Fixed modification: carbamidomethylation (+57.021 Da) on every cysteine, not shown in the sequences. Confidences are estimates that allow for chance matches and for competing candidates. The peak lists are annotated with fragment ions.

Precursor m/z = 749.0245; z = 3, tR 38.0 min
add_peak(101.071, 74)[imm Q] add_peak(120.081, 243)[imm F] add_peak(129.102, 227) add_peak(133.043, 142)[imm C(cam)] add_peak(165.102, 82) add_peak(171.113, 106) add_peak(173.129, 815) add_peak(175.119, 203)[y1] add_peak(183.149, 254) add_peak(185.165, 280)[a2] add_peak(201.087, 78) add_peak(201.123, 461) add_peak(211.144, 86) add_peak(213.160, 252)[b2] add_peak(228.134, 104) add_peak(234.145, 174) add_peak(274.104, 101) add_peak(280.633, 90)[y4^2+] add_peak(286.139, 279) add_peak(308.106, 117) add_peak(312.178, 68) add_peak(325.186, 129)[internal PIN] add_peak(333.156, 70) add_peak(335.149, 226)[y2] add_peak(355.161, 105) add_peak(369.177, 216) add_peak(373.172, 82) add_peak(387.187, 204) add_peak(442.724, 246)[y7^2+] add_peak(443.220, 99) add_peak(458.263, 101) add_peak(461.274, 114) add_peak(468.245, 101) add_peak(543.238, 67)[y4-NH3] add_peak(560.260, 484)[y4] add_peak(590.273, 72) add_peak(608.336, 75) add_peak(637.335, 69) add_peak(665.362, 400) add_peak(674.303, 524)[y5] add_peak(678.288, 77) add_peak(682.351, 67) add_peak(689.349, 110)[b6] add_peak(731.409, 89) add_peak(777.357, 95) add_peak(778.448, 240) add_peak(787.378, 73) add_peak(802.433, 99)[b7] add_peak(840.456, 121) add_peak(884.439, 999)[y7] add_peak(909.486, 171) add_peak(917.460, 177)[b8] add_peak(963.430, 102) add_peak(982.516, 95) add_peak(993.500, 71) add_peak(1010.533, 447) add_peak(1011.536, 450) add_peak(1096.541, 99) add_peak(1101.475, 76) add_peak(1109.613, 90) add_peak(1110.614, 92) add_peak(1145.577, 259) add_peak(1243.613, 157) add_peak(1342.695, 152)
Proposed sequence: VLAEEFLDINGCPINPQCR
Est. probability: 90%
Modified residues: only the fixed ones
Theoretical neutral mass: 2244.0667 Da
Error: -6.7 ppm
Explained intensity: 36%
From protein: Vacuolar proton pump subunit B (BN1205_070070, B9PQR4)
Location: 128-146
Species: Toxoplasma gondii
Likely also present: LGDTVTMLGFNISK/2 at m/z 748.39, with 171.113 -> b2, 234.145 -> y2, 286.139 -> b3, 387.187 -> b4, 461.274 -> y4, 608.336 -> y5, 665.362 -> y6, 778.448 -> y7, 909.486 -> y8, 1010.533 -> y9

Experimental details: The biological material was derived from Toxoplasma gondii RH. Sample conditions: strain: RH Δku80 TATi; material: tachyzoites; treatment: biotin; dose: 150 µM; time: 24 h; medium: ED1 medium in human foreskin fibroblasts; extract: streptavidin pulldown. Digested with trypsin. For these measurements the instrument was Q Exactive.